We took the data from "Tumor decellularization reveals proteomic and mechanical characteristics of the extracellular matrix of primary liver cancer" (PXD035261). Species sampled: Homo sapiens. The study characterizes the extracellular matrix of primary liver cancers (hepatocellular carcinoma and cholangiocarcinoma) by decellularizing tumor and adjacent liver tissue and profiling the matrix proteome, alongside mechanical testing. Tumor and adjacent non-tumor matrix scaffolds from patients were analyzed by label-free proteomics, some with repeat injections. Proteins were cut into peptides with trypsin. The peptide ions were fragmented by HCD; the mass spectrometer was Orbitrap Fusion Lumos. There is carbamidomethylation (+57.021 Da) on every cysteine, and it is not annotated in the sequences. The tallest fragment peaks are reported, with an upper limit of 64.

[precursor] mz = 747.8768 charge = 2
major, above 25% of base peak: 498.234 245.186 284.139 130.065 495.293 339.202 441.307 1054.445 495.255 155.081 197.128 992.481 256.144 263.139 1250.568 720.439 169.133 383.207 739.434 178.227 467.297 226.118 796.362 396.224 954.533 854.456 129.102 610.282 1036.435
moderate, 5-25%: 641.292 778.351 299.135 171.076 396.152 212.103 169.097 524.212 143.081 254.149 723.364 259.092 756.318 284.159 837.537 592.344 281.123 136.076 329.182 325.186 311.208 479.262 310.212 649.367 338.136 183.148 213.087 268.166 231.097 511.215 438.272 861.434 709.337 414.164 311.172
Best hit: EEPWVDPNSPVLL
Conf.: very likely
Modified residues: none
Calculated monoisotopic mass: 1493.7402 Da
Backbone bonds with an ion: 5 of 12
Neutral mass: 1493.739 Da
Peptide ends: one end was not made by the enzyme
Peak annotations: 498.234 -> internal PWVD; 245.186 -> y2; 441.307 -> y4; 1054.445 -> b9; 495.255 -> internal PNSPV; 1250.568 -> b11; 383.207 -> internal PWV; 739.434 -> y7; 854.456 -> y8; 1036.435 -> b9-H2O; 641.292 -> b5; 299.135 -> internal PNS; 524.212 -> b4-H2O; 259.092 -> b2; 756.318 -> b6; 284.159 -> internal SPV; 281.123 -> internal PNS-H2O; 310.212 -> internal PVL; 338.136 -> b3-H2O; 231.097 -> a2; 414.164 -> internal DPNS